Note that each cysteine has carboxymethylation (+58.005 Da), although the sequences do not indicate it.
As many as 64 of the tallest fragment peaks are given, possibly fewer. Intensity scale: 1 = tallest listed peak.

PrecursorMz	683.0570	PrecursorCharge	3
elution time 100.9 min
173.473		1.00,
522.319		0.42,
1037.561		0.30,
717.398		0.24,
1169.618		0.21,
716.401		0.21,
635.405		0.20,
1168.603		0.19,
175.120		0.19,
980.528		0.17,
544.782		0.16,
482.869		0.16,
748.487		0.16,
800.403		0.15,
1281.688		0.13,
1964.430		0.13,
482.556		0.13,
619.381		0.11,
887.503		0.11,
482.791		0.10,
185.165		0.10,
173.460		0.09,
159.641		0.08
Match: IVQQIAILMGCAILPHLR - 90%
Precursor error: +0.5 ppm | Backbone bonds with an ion: 7 of 17 | Protein: Splicing factor 3B subunit 1 (Sf3b1, Q99NB9)
Peak identities:
m/z 175.120: y1
m/z 185.165: a2
m/z 522.319: y4
m/z 635.405: y5
m/z 748.487: y6
m/z 1037.561: y9
m/z 1168.603: y10
m/z 1281.688: y11

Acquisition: The sample is from Mus musculus. Sample conditions: material: CD4+ T cells. Cleaved with trypsin. The instrument was Orbitrap Fusion.